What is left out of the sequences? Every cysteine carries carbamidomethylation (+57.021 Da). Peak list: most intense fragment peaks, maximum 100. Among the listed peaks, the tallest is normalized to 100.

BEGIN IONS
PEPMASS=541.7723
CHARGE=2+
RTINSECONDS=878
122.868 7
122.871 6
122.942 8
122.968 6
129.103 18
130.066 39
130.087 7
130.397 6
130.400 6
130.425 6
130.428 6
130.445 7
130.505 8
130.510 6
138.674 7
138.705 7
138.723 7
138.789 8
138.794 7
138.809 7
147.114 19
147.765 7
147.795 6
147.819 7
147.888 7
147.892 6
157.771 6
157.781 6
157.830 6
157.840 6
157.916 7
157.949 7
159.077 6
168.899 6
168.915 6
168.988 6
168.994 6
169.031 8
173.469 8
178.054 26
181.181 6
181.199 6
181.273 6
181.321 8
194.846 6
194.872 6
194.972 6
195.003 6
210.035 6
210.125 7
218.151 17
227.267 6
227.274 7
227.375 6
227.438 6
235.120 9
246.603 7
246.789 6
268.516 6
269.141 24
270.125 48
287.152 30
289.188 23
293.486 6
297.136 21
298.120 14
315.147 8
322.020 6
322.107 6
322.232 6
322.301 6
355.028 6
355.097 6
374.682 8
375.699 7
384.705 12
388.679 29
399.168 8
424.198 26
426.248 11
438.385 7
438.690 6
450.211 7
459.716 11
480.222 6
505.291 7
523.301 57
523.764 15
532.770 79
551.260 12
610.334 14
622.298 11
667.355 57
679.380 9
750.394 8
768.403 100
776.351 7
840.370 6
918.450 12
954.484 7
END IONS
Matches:
1. QWTGSPHAAK (0.99)
PTMs: none
Elemental formula: C48H71N15O14
Error: -0.4 ppm
Explained intensity: 49%
Bond coverage: 9 of 9
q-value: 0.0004
Protein's organism: Kuenenia stuttgartiensis
Ions assigned: 129.103 [y1-H2O] | 130.087 [y1-NH3] | 147.114 [y1] | 159.077 [internal TG] | 218.151 [y2] | 235.120 [internal PH] | 287.152 [a2] | 289.188 [y3] | 297.136 [b2-H2O] | 298.120 [b2-NH3] | 315.147 [b2] | 375.699 [y8-H2O^2] | 384.705 [y8^2] | 388.679 [b7-H2O^2] | 399.168 [b3-NH3] | 424.198 [b8-H2O^2] | 426.248 [y4] | 459.716 [b9-H2O^2] | 523.301 [y5] | 532.770 [precursor-H2O^2] | 610.334 [y6] | 667.355 [y7] | 750.394 [y8-H2O] | 768.403 [y8] | 776.351 [b7-H2O] | 954.484 [y9]

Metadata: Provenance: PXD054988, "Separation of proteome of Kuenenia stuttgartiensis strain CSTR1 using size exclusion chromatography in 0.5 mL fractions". Source organism: Candidatus Kuenenia stuttgartensis. Sample details: run type: fraction series; strain: CSTR1; material: cell extract; extract: size exclusion fraction F4 (0.5 mL); fraction: F4. The digesting enzyme was trypsin. Instrument: Orbitrap Fusion, HCD.